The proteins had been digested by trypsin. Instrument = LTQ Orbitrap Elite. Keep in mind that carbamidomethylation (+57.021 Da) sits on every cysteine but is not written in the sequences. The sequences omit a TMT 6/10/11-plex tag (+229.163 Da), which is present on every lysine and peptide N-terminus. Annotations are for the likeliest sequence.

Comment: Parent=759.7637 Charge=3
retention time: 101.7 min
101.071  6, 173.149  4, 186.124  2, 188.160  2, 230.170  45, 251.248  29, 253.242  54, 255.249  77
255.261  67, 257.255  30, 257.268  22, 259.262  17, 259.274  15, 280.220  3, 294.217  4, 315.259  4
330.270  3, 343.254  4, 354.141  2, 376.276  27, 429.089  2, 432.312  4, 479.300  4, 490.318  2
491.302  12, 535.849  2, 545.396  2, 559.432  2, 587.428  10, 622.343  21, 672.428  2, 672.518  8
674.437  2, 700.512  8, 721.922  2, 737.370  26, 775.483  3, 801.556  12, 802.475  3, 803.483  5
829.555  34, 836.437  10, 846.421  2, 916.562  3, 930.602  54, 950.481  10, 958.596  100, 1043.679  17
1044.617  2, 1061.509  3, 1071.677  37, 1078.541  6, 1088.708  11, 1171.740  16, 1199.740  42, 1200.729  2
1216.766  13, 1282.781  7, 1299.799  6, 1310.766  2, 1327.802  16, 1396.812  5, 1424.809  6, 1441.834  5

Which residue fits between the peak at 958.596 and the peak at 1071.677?
A gap of 113.081 fits leucine or isoleucine (L/I), residue mass 113.084.

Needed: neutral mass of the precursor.
Computed: 2276.269 Da. Method: (m/z − 1.00728) × 3.

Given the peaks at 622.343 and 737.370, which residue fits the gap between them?
With a residue mass of 115.027, aspartate (D) matches the gap of 115.027.

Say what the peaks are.
y1 (376.276), y2 (491.302), y3 (622.343), y4 (737.370), y5 (836.437), y6 (950.481), y7 (1078.541), b1 (587.428), b1²⁺ (294.217), b2 (700.512), b3 (829.555), b4 (958.596), b5 (1071.677), b6 (1199.740), b7 (1327.802), b8 (1441.834), y7-NH3 (1061.509), b7-NH3 (1310.766), b8-NH3 (1424.809), a1 (559.432), a2 (672.518), a3 (801.556), a4 (930.602), a5 (1043.679), a6 (1171.740), a7 (1299.799), Imm-Q (101.071), tag ion (230.170)

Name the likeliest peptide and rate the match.
KIEEIQQNVDMDK [99%]

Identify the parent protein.
Cytochrome P450 family 27 subfamily A member 3 (A0A3Q2EI31), residues 286 to 298 (not unique: other genes encoding it, 1).

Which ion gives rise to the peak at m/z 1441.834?
m/z 1441.834 is b8: the first 8 residues (KIEEIQQN), charge 1+.

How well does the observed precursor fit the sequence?
Using the theoretical m/z of 759.7624, one obtains an error of +1.7 ppm.